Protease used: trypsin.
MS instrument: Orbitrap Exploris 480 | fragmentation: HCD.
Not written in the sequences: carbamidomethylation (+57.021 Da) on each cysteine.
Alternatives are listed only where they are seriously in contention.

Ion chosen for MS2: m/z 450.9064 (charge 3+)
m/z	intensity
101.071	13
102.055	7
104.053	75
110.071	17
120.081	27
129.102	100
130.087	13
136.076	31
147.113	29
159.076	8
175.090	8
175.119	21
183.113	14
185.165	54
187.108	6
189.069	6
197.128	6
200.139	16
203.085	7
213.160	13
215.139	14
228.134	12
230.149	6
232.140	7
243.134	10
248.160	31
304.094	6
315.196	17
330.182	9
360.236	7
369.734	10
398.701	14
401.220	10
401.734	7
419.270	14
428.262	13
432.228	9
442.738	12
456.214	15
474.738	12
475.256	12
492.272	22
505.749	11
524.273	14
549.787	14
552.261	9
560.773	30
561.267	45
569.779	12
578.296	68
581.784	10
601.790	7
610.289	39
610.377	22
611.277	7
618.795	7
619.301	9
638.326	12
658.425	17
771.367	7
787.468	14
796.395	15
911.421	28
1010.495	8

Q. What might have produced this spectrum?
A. LVQVDGTYDKGR
ID confidence: 99%

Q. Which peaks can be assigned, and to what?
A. 101.071 = Q immonium, 136.076 = Y immonium, 175.119 = y1, 185.165 = a2, 213.160 = b2, 232.140 = y2, 360.236 = y3, 398.701 = y7^2+, 456.214 = y8^2+, 505.749 = y9^2+, 560.773 = y10-H2O^2+, 561.267 = y10-NH3^2+, 569.779 = y10^2+, 638.326 = y5, 796.395 = y7, 911.421 = y8, 1010.495 = y9

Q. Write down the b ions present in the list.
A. b2.

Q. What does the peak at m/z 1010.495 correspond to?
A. You are looking at y9 at m/z 1010.495, which corresponds to the last 9 residues (VDGTYDKGR), charge 1+.